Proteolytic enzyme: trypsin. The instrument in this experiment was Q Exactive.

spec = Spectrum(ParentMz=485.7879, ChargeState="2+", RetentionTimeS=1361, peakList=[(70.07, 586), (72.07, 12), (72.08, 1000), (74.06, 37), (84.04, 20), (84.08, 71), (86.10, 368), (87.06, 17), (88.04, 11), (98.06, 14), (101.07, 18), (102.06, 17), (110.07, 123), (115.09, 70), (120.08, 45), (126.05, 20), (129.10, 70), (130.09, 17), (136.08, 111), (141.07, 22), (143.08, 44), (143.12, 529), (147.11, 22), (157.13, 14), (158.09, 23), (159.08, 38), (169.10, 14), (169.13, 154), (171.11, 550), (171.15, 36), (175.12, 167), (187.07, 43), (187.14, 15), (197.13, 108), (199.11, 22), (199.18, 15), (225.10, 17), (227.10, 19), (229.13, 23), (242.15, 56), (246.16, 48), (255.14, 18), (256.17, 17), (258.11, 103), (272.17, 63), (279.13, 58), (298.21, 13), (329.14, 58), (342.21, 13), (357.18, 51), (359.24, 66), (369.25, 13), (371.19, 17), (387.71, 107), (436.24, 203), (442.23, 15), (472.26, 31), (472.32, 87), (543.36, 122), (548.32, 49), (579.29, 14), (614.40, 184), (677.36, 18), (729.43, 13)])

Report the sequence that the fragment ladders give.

The neutral mass calculated from the precursor m/z 485.7879 and charge 2+ is 969.561 Da.

Beginning at water plus a proton (19.018), read the y ions from the C-terminus:
y1 175.12: +156.10 = R
y2 246.16: +71.04 = A
y3 359.24: +113.08 = L/I
y4 472.32: +113.08 = L/I
y5 543.36: +71.04 = A
y6 614.40: +71.04 = A
y7 729.43: +115.03 = D
From: last y ion; to: whole peptide (MH+); difference: 241.14 = perhaps L/I + Q (order unknown)

b series | from N-terminus | start H+ (1.007):
b2 171.11: +170.10 = perhaps A + V, or G + L/I (order unknown)
b3 242.15: +71.04 = A
b4 357.18: +115.03 = D

Partial sequence: <gap 170.10>ADAALLAR. Read L as L or I.

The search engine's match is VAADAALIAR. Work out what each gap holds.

- VA: calculated 170.106, observed 170.10
Total: 969.561 Da calculated, 969.561 Da from the precursor.

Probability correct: 99%
Fragment matches:
m/z 72.08: immonium V
m/z 86.10: immonium L/I
m/z 88.04: immonium D
m/z 115.09: int AA-CO
m/z 143.08: int AA
m/z 143.12: a2
m/z 158.09: y1-NH3
m/z 159.08: int AD-CO
m/z 171.11: b2
m/z 175.12: y1
m/z 187.07: int AD
m/z 229.13: y2-NH3
m/z 242.15: b3
m/z 246.16: y2
m/z 256.17: int AAL
m/z 258.11: int AAD
m/z 298.21: int ALI
m/z 329.14: int AADA
m/z 342.21: y3-NH3
m/z 357.18: b4
m/z 359.24: y3
m/z 369.25: int AALI
m/z 371.19: int DAAL
m/z 472.32: y4
m/z 543.36: y5
m/z 614.40: y6
m/z 729.43: y7